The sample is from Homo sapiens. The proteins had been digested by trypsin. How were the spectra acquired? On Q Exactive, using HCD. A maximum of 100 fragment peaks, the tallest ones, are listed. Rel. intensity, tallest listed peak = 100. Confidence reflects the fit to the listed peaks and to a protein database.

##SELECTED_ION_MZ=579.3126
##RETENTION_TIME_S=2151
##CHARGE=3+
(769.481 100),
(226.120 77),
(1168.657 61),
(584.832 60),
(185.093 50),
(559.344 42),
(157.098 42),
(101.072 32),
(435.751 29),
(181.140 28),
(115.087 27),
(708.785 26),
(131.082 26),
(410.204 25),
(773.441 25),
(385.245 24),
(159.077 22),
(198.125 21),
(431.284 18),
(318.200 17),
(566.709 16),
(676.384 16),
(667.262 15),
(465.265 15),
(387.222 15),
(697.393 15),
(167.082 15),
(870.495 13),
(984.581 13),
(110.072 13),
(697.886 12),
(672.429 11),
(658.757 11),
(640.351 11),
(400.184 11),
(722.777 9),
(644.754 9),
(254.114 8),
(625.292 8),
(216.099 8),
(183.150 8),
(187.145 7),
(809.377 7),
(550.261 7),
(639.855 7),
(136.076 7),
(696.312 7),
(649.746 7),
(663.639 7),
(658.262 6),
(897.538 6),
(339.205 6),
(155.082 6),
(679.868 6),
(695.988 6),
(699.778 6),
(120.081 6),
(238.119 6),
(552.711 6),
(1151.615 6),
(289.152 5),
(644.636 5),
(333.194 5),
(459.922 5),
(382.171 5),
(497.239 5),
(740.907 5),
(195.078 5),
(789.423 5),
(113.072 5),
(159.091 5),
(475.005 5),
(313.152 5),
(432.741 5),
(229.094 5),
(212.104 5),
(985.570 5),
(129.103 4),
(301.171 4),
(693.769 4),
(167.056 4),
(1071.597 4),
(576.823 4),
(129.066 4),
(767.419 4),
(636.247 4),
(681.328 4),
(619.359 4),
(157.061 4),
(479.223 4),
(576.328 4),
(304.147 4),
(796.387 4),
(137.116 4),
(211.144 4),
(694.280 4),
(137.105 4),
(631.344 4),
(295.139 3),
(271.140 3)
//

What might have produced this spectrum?
ASPSPQPSSQPLQIHR(+6) (confident)

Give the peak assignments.
101.072 (imm. Q) | 110.072 (imm. H) | 131.082 (a2) | 159.077 (b2) | 181.140 (y1) | 238.119 (b3-H2O) | 295.139 (internal SPQ-H2O) | 301.171 (y2-NH3) | 313.152 (internal SPQ) | 318.200 (y2) | 339.205 (internal QPL) | 385.245 (y6 2+) | 400.184 (internal QPSS) | 410.204 (internal PSPQ) | 431.284 (y3) | 497.239 (internal PQPSS) | 550.261 (b6-H2O) | 559.344 (y4) | 584.832 (y10 2+) | 639.855 (y11-H2O 2+) | 640.351 (y11-NH3 2+) | 672.429 (y5) | 697.393 (y12 2+) | 740.907 (y13 2+) | 769.481 (y6) | 789.423 (y14 2+) | 897.538 (y7) | 984.581 (y8) | 1071.597 (y9) | 1168.657 (y10)